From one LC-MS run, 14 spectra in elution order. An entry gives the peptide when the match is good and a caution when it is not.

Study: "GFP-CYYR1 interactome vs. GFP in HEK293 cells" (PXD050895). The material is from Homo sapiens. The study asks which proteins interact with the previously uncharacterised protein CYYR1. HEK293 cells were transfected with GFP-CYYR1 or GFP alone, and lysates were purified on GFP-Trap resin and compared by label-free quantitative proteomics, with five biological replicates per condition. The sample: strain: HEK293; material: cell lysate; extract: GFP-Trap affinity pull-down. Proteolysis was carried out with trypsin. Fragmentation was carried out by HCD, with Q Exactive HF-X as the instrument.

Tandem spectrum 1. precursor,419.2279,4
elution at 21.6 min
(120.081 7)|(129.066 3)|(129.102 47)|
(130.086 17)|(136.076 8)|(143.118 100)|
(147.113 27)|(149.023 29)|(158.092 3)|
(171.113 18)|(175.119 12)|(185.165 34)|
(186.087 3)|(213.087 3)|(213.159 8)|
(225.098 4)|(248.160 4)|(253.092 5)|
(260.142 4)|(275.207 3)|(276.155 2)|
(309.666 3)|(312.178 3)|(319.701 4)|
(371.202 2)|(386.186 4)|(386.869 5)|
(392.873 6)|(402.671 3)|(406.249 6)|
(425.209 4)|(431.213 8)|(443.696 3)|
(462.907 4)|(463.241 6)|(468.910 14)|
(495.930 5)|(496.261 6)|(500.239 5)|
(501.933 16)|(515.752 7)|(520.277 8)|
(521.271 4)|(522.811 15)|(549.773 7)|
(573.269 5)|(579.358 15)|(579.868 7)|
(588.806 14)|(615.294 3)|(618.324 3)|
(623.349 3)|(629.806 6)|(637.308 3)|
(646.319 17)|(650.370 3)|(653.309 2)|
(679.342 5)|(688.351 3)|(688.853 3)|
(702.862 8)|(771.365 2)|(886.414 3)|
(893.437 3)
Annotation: 147.113 = y1+, 275.207 = y2+, 406.249 = y3+, 521.271 = y4+, 618.324 = y5+, 309.666 = y5++, 520.277 = y9++, 588.806 = y10++, 392.873 = y10+++, 646.319 = y11++, 431.213 = y11+++, 702.862 = y12++, 468.910 = y12+++, 501.933 = y13+++, 171.113 = b2+, 129.102 = y1-H2O+, 130.086 = y1-NH3+, 637.308 = y11-H2O++, 143.118 = a2+, 129.066 = int. GA, 185.165 = int. LV-CO, 213.087 = int. PD, 213.159 = int. LV, 225.098 = int. DH-CO, 253.092 = int. DH, 260.142 = int. MK
Assignment: GLVLDHGARHPDMKK (0.99)
Calculated monoisotopic mass: 1672.8831 Da
Error: -0.4 ppm
Share of listed intensity explained: 64%
Order taken from the database: G1-L2, G7-H10

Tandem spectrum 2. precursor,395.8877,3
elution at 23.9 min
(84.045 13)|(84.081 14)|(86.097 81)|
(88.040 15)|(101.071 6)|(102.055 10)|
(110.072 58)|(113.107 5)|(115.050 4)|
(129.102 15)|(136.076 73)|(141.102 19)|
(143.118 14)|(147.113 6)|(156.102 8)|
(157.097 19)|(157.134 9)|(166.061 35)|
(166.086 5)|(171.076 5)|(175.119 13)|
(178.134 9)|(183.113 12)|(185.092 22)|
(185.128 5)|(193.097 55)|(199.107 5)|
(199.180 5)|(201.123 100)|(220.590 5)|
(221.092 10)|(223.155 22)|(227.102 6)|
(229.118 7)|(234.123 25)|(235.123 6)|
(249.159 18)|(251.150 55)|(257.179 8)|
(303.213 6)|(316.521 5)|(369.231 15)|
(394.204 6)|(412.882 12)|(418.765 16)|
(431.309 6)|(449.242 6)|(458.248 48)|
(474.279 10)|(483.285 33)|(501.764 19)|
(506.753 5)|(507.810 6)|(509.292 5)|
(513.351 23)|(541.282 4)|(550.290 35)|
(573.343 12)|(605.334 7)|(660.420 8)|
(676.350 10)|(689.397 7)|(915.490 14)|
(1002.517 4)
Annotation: 175.119 = y1+, 369.231 = y6++, 418.765 = y7++, 483.285 = y8++, 221.092 = b2+, 474.279 = y8-H2O++, 193.097 = a2+, 84.045 = Imm-E-H2O, 86.097 = Imm-L/I, 102.055 = Imm-E, 110.072 = Imm-H, 136.076 = Imm-Y
Assignment: GYEVHGIVRR (0.90)
Calculated monoisotopic mass: 1184.6414 Da
Error: -0.1 ppm
Share of listed intensity explained: 35%
Order taken from the database: G1-Y2, H5-R9
Another precursor seems to contribute: DLLHPSPEEEKRK/4 at m/z 395.21, with 147.113 = y1+, 229.118 = b2+, 303.213 = y2+, 431.309 = y3+, 689.397 = y5+, 915.490 = y7+, 1002.517 = y8+

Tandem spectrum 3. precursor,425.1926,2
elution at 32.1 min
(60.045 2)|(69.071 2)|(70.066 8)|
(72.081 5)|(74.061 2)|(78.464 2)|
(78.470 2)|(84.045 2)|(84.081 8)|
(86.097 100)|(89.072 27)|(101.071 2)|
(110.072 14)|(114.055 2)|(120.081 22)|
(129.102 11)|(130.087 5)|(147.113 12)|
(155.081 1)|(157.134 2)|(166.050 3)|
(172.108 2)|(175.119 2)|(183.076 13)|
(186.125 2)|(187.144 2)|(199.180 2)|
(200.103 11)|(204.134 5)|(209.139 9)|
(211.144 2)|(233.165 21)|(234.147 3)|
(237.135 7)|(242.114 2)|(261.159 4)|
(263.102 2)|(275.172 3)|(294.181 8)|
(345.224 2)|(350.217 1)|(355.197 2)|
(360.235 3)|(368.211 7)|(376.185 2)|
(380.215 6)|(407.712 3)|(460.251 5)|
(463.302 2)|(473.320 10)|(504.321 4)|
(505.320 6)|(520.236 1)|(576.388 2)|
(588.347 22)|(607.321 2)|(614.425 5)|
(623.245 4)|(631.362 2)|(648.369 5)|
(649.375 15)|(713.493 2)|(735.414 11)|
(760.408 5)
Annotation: 147.113 = y1+, 234.147 = y2+, 520.236 = y5+, 623.245 = y6+, 114.055 = b1+, 129.102 = y1-H2O+, 130.087 = y1-NH3+, 60.045 = Imm-S, 84.081 = Imm-K-NH3, 86.097 = Imm-L/I
Assignment: [Acetyl]-ALCNGDSK (0.99)
Calculated monoisotopic mass: 848.3698 Da
Error: +1.0 ppm
Share of listed intensity explained: 32%
Order taken from the database: N4-D6
Another precursor seems to contribute: HVLLLAGK/2 at m/z 425.78, with 204.134 = y2+, 237.135 = b2+, 275.172 = y3+, 350.217 = b3+, 463.302 = b4+, 576.388 = b5+, 614.425 = y6+, 713.493 = y7+

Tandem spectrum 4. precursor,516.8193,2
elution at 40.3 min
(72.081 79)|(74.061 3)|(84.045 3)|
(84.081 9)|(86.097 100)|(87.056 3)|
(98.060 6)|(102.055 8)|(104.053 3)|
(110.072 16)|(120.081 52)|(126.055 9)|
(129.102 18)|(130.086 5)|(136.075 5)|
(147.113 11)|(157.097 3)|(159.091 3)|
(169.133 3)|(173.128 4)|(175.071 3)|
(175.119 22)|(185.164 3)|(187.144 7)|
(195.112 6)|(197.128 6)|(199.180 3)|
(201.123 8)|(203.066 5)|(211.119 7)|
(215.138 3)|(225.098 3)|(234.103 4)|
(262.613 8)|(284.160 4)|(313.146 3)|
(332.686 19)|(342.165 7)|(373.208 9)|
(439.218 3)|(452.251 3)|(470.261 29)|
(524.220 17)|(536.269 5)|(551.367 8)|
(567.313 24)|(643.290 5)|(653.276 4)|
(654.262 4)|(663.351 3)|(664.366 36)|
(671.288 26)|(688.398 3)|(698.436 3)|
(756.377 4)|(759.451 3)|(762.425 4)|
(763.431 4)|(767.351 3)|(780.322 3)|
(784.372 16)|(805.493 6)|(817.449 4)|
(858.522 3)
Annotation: 175.119 = y1+, 805.493 = y7+, 759.451 = b7+, 858.522 = b8+, 211.119 = b2-NH3+, 72.081 = Imm-V, 74.061 = Imm-T, 86.097 = Imm-L/I, 120.081 = Imm-F
Assignment: ARFALTVVR (0.90)
Calculated monoisotopic mass: 1031.6240 Da
Error: +0.0 ppm
Share of listed intensity explained: 40%
Order taken from the database: A1-R2, F3-V7

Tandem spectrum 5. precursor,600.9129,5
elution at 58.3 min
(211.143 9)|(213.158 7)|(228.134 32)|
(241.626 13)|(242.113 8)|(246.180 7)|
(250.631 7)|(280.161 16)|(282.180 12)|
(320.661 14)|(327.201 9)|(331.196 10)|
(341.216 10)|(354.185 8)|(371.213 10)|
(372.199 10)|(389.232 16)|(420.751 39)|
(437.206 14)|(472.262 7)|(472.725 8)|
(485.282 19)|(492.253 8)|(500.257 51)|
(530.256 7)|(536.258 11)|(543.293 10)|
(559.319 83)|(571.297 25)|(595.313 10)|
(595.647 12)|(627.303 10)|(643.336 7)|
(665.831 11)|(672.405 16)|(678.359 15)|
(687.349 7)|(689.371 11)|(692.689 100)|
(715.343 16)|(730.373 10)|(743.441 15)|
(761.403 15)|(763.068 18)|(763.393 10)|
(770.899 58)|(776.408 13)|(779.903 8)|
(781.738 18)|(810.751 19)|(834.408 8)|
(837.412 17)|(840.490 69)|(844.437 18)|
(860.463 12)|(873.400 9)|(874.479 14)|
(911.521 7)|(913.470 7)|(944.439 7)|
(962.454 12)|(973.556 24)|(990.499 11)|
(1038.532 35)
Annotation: 492.253 = y4+, 665.831 = y12++, 770.899 = y14++, 844.437 = y15++, 1038.532 = y19++, 692.689 = y19+++, 730.373 = y20+++, 781.738 = y22+++, 810.751 = y23+++, 372.199 = b4+, 500.257 = b5+, 250.631 = b5++, 571.297 = b6+, 715.343 = b8+, 354.185 = b4-H2O+, 241.626 = b5-H2O++, 320.661 = b7-H2O++, 472.262 = a5+, 543.293 = a6+, 687.349 = a8+, 242.113 = int. SGP, 536.258 = int. PGPHF, 689.371 = int. PHFPLP
Assignment: RGASQASGPLPGPHFPLPGRGEVWGPGYR (0.90)
Calculated monoisotopic mass: 2999.5267 Da
Error: +0.5 ppm
Share of listed intensity explained: 42%
Order taken from the database: R1-S4, P11-H14, P16-L17, P18-G25, P26-R29

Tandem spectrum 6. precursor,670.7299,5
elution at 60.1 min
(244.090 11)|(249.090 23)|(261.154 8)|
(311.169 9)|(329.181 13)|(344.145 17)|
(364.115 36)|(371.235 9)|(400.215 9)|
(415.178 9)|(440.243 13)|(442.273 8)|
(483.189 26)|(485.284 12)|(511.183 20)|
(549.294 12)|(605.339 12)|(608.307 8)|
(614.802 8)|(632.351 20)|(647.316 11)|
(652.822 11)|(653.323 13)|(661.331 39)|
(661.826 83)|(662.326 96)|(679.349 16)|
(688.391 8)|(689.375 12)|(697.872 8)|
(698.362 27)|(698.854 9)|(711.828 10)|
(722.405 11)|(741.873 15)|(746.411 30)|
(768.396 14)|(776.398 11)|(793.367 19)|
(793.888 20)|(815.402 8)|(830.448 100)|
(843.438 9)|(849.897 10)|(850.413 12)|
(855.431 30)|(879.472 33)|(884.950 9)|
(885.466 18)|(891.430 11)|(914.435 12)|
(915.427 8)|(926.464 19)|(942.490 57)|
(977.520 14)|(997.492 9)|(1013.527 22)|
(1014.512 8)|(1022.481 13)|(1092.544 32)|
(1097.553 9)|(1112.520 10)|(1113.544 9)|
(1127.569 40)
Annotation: 647.316 = y12++, 711.828 = y13++, 793.367 = y14++, 849.897 = y15++, 914.435 = y16++, 1022.481 = y18++, 608.307 = b5+, 679.349 = b6+, 776.398 = b7+, 815.402 = b23+++, 661.331 = b6-H2O+, 662.326 = b6-NH3+
Assignment: QHTLQAPGSISSVCLELYESDGKNSAKEETK (0.90)
Calculated monoisotopic mass: 3348.6144 Da
Error: -0.4 ppm
Share of listed intensity explained: 20%
Order taken from the database: Q1-Q5, G8-V13, C14-L15, S20-K23, N24-K31
Another precursor seems to contribute: LTNAGYDYLALK/2 at m/z 671.36, with 329.181 = b3+, 400.215 = b4+, 722.405 = y6+, 885.466 = y7+, 942.490 = y8+, 1013.527 = y9+, 1127.569 = y10+

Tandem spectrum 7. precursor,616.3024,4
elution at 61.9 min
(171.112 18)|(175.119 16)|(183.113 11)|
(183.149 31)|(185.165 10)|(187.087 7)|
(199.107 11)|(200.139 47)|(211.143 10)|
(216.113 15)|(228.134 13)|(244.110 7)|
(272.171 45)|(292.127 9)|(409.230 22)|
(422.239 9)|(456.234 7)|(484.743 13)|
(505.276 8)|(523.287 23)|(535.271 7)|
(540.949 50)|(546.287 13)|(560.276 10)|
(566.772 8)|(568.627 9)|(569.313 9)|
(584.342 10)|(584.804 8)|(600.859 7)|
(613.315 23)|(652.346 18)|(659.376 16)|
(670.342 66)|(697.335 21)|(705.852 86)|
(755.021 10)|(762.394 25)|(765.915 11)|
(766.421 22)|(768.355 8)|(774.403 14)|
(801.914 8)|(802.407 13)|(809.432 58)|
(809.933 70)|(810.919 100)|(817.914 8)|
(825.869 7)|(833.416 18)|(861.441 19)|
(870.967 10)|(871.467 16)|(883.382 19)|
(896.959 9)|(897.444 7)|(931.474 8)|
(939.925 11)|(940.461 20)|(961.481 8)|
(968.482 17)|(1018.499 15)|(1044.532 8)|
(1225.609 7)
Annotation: 175.119 = y1+, 560.276 = y4+, 697.335 = y5+, 897.444 = y7+, 768.355 = y12++, 825.869 = y13++, 883.382 = y14++, 939.925 = y15++, 755.021 = y19+++, 200.139 = b2+, 584.342 = b6+, 183.113 = b2-NH3+
Assignment: KAPSSLIDDCMEKFSLHEQQR (0.90)
Calculated monoisotopic mass: 2461.1730 Da
Error: +3.0 ppm
Share of listed intensity explained: 14%
Order taken from the database: K1-A2, P3-L6, C10-F14, S15-L16, E18-Q20

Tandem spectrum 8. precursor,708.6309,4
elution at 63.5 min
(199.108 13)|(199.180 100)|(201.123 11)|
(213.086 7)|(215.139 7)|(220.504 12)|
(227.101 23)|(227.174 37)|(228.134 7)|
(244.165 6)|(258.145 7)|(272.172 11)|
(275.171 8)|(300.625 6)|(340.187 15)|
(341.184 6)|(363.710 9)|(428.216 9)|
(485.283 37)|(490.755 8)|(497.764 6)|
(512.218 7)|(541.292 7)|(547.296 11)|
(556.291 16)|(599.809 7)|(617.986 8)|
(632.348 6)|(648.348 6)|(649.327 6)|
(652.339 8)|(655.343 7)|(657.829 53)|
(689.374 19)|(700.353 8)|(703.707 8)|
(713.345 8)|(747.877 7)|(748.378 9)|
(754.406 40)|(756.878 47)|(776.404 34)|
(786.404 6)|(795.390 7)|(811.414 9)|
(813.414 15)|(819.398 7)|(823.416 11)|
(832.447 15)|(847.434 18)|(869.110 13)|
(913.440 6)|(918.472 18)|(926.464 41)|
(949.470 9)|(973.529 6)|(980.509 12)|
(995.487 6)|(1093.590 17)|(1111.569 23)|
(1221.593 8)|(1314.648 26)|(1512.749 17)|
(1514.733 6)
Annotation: 275.171 = y2+, 973.529 = y8+, 1314.648 = y11+, 657.829 = y11++, 1512.749 = y13+, 756.878 = y13++, 813.414 = y14++, 926.464 = y16++, 617.986 = y16+++, 869.110 = y23+++, 227.174 = b2+, 258.145 = y2-NH3+, 747.877 = y13-H2O++, 199.180 = a2+, 199.108 = int. PT, 213.086 = int. PD, 227.101 = int. PE, 228.134 = int. IN, 340.187 = int. PEL, 428.216 = int. PDSK, 541.292 = int. PDSKI, 655.343 = int. PDSKIN, 748.378 = y13-H2O++ isotope
Assignment: IIPDSKINVPELPTPDEDNKLEVQK (0.90)
Calculated monoisotopic mass: 2830.4964 Da
Error: -0.7 ppm
Share of listed intensity explained: 50%
Order taken from the database: P3-V9, P10-E11, P13-T14, P15-E17, D18-V23, Q24-K25

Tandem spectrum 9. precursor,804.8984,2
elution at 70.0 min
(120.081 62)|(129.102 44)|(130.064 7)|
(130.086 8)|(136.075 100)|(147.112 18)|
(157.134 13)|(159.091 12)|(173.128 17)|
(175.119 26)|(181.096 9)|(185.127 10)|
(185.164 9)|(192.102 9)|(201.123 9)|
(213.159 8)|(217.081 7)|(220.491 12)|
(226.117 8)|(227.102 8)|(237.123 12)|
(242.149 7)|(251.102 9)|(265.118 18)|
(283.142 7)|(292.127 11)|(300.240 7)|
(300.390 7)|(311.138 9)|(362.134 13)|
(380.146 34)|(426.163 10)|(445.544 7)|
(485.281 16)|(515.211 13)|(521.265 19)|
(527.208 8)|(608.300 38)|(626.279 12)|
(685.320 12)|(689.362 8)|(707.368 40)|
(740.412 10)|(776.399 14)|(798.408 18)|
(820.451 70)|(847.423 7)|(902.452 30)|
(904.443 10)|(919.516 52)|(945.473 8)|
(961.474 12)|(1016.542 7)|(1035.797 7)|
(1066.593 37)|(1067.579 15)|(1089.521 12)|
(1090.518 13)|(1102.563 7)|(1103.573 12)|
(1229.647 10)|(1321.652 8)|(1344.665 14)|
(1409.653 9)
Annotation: 175.119 = y1+, 521.265 = y5+, 608.300 = y6+, 707.368 = y7+, 820.451 = y8+, 919.516 = y9+, 1066.593 = y10+, 1229.647 = y11+, 1344.665 = y12+, 265.118 = b2+, 380.146 = b3+, 689.362 = y7-H2O+, 362.134 = b3-H2O+, 237.123 = a2+, 185.164 = int. VI-CO, 213.159 = int. VI, 217.081 = int. TD, 283.142 = int. YF-CO, 311.138 = int. YF, 426.163 = int. DYF, 120.081 = Imm-F, 136.075 = Imm-Y
Assignment: YTDYFVIVSGTSTR (0.99)
Calculated monoisotopic mass: 1607.7831 Da
Error: -0.6 ppm
Share of listed intensity explained: 55%
Order taken from the database: Y1-T2, G10-T13

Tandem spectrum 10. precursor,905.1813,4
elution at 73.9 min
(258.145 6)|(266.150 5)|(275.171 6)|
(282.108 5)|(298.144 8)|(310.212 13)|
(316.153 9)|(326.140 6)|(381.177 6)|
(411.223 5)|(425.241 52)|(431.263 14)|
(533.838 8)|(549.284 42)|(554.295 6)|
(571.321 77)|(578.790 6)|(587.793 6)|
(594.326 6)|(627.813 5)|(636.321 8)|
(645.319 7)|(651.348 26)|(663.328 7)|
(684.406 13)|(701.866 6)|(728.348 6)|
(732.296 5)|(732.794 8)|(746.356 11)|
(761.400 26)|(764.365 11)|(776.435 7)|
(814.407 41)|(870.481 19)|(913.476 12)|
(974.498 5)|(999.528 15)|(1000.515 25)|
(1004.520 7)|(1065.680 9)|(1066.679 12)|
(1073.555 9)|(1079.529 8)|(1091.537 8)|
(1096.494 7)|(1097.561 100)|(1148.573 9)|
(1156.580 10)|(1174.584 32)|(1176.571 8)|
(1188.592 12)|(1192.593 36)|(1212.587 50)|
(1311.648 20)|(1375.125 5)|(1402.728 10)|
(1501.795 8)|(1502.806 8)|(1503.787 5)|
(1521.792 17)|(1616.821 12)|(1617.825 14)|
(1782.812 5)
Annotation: 571.321 = y5+, 684.406 = y6+, 870.481 = y7+, 999.528 = y8+, 554.295 = y5-NH3+, 1188.592 = y20-NH3++, 1096.494 = b19-H2O++
Assignment: MSMKEVDEQM[Oxidation]LNVQNKNSSYFVEWIPNNVK (0.40); else MSM[Oxidation]KEVDEQMLNVQNKNSSYFVEWIPNNVK (0.10); else M[Oxidation]SMKEVDEQMLNVQNKNSSYFVEWIPNNVK (0.05); else none of these (0.45)

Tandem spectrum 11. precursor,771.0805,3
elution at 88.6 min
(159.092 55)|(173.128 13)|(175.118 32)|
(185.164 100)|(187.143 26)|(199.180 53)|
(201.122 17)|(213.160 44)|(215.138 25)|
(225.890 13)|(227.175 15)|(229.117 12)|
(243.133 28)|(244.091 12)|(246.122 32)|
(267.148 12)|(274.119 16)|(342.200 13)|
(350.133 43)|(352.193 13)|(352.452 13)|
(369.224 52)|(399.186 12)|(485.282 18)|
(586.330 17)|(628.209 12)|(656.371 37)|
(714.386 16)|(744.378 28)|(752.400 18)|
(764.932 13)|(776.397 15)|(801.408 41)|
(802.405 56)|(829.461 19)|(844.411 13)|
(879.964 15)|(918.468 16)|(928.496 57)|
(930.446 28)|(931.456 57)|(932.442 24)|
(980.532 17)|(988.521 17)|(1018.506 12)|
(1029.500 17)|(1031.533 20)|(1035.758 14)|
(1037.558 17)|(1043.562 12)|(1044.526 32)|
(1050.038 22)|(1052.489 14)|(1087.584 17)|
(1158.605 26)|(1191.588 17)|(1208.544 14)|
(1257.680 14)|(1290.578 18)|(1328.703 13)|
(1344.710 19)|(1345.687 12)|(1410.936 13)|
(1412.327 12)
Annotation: 988.521 = y8+, 1087.584 = y9+, 1158.605 = y10+, 1257.680 = y11+, 1344.710 = y12+, 764.932 = y14++, 829.461 = y15++, 879.964 = y16++, 928.496 = y17++, 1050.038 = y19++, 213.160 = b2+, 342.200 = b3+, 185.164 = a2+, 399.186 = int. PTEA, 159.092 = Imm-W
Assignment: VIENPTEALSVAVEEGLAWRK (0.99)
Calculated monoisotopic mass: 2310.2220 Da
Error: -1.0 ppm
Share of listed intensity explained: 29%
Order taken from the database: V1-I2, A8-L9, E14-K21
Another precursor seems to contribute: SDFFLEGPFMPPR/2 at m/z 770.37, with 175.118 = y1+, 350.133 = b3+, 369.224 = y3+, 744.378 = y6+, 801.408 = y7+, 930.446 = y8+

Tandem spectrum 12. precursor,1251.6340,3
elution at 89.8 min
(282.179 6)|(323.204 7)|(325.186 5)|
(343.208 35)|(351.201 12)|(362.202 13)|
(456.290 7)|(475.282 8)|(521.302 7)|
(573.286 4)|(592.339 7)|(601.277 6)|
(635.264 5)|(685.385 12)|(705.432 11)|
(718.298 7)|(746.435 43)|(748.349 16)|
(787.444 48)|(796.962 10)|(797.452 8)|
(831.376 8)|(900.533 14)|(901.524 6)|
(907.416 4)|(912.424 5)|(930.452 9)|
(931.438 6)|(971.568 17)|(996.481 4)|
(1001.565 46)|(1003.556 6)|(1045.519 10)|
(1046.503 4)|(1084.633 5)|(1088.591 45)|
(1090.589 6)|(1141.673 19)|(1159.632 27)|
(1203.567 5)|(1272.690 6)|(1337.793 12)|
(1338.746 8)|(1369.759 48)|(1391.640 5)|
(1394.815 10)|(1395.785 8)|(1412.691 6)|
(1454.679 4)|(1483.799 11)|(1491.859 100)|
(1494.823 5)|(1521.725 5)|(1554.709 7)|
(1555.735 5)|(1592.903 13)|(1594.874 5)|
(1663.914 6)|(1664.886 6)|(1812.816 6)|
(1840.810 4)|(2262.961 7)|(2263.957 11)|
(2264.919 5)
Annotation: 362.202 = y4+, 475.282 = y5+, 1001.565 = y10+, 1088.591 = y11+, 1159.632 = y12+, 1369.759 = y14+, 685.385 = y14++, 1483.799 = y15+, 718.298 = b8+, 831.376 = b9+, 930.452 = b10+, 912.424 = b10-H2O+, 282.179 = int. PLA, 325.186 = int. NPL
Assignment: ADTSSQGALVFLSKDYEIESQNPLASPTNTLLGSAK (0.90)
Calculated monoisotopic mass: 3751.8792 Da
Error: +0.3 ppm
Share of listed intensity explained: 30%
Order taken from the database: A1-A8, F11-Q21, P23-L24, P27-L31, G33-K36

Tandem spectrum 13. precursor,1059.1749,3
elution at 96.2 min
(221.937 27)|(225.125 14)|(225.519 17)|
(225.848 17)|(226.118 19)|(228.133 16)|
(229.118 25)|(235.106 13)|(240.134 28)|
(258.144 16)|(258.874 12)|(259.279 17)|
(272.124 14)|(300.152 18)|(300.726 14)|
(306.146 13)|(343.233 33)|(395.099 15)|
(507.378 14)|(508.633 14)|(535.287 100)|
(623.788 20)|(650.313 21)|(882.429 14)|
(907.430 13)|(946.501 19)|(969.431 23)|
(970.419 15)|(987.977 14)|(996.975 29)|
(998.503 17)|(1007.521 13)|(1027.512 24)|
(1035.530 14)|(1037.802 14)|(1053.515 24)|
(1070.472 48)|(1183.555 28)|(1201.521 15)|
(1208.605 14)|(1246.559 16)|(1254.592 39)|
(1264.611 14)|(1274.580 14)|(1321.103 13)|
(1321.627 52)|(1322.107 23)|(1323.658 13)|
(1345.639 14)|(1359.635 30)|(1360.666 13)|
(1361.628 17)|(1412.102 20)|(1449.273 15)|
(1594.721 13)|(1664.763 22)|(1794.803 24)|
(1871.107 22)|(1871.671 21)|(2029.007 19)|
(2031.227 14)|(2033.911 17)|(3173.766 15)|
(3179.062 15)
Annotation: 535.287 = y5+, 650.313 = y6+, 969.431 = y9+, 1070.472 = y10+, 1183.555 = y11+, 1254.592 = y12+, 229.118 = b2+, 1246.559 = b10+, 623.788 = b10++, 1359.635 = b11+, 1664.763 = b14+, 996.975 = b17++, 1053.515 = b18++, 1321.103 = b23++, 987.977 = b17-H2O++, 1360.666 = b24-H2O++, 272.124 = int. AAE
Assignment: DLIDFDDRQQIYAAEKAITGFDDPFSGK (0.90)
Calculated monoisotopic mass: 3174.5146 Da
Error: -3.7 ppm
Share of listed intensity explained: 37%
Order taken from the database: D1-L2, I3-Q10, Y12-A14, E15-K16, G20-D22, P24-K28

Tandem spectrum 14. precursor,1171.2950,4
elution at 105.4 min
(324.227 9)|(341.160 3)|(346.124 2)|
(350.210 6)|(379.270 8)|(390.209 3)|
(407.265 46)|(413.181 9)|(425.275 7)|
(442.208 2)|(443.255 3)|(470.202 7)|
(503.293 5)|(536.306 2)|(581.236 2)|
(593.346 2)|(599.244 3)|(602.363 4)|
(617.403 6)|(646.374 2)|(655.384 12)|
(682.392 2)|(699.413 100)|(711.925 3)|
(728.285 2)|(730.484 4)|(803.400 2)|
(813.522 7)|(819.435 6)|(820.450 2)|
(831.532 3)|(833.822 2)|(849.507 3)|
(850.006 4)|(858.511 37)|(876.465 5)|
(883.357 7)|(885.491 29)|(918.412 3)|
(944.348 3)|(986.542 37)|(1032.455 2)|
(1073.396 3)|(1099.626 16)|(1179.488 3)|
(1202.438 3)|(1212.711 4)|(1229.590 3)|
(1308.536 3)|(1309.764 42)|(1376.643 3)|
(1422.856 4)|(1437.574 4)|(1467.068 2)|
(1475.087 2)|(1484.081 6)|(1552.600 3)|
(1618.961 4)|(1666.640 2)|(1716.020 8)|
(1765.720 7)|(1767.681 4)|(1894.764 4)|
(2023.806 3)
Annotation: 390.209 = y3+, 503.293 = y4+, 602.363 = y5+, 699.413 = y6+, 350.210 = y6++, 885.491 = y7+, 443.255 = y7++, 986.542 = y8+, 1099.626 = y9+, 1212.711 = y10+, 1309.764 = y11+, 655.384 = y11++, 1422.856 = y12+, 711.925 = y12++, 1618.961 = y14+, 1716.020 = y15+, 858.511 = y15++, 803.400 = b7+, 918.412 = b8+, 1032.455 = b9+, 1179.488 = b10+, 1308.536 = b11+, 1437.574 = b12+, 1552.600 = b13+, 1666.640 = b14+, 833.822 = b14++, 1765.720 = b15+, 883.357 = b15++, 1894.764 = b16+, 2023.806 = b17+, 1484.081 = b25++, 682.392 = y6-NH3+, 646.374 = y11-H2O++, 849.507 = y15-H2O++, 850.006 = y15-NH3++, 581.236 = b10-H2O++, 1475.087 = b25-H2O++, 324.227 = int. LPI, 341.160 = int. GPW, 346.124 = int. EES, 407.265 = int. PPVL, 413.181 = int. PWE, 425.275 = int. PILT, 470.202 = int. EGPW, 617.403 = int. PPVLPI
Assignment: STETVERDNM[Oxidation]EEDNVEESEEEGPWEPPVLPILTWPVLQSR (0.99)
Calculated monoisotopic mass: 4681.1654 Da
Error: -3.1 ppm
Share of listed intensity explained: 87%
Order taken from the database: S1-R7, S18-E25, P27-V28, Q38-R40